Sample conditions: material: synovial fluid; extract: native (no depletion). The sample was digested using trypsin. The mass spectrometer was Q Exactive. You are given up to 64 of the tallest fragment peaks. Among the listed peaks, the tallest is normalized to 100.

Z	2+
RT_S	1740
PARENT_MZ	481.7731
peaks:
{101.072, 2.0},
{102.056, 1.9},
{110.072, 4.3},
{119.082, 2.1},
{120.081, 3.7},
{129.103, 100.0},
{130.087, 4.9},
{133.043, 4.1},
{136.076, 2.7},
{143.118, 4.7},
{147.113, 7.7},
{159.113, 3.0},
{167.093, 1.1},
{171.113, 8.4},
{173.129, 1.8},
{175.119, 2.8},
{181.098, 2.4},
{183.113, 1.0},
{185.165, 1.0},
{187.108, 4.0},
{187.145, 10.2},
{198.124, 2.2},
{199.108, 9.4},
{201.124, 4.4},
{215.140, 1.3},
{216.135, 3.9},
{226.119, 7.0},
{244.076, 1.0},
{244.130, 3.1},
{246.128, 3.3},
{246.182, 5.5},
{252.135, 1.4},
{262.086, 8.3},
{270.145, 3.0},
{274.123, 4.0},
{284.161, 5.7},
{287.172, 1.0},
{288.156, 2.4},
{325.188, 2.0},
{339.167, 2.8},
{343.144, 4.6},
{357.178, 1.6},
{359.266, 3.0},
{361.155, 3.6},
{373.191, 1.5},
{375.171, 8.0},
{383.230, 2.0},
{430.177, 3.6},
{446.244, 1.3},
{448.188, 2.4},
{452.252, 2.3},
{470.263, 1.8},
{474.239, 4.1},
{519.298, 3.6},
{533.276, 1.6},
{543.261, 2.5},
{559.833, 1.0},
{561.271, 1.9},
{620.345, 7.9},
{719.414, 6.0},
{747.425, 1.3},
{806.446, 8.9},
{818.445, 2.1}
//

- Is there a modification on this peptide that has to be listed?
  Yes, specifically carbamidomethylation on the N-terminus and carbamidomethylation on C5.

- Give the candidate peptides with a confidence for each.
  [Carbamidomethyl]-VSVTC[Carbamidomethyl]LVK
Estimated confidence: 0.90

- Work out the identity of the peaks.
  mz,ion
129.103,a1
130.087,y1-NH3
133.043,imm(C(cam))
147.113,y1
159.113,int SV-CO
173.129,int VT-CO
183.113,int VT-H2O
187.108,int SV
201.124,int VT
216.135,a2
226.119,b2-H2O
244.076,int TC[Carbamidomethyl]-H2O
244.130,b2
246.128,int C[Carbamidomethyl]L-CO
246.182,y2
262.086,int TC[Carbamidomethyl]
270.145,int SVT-H2O
274.123,int C[Carbamidomethyl]L
288.156,int SVT
325.188,b3-H2O
343.144,int VTC[Carbamidomethyl]-H2O
359.266,y3
361.155,int VTC[Carbamidomethyl]
373.191,int C[Carbamidomethyl]LV
375.171,int TC[Carbamidomethyl]L
448.188,int SVTC[Carbamidomethyl]
474.239,int VTC[Carbamidomethyl]L
519.298,y4
620.345,y5
719.414,y6
806.446,y7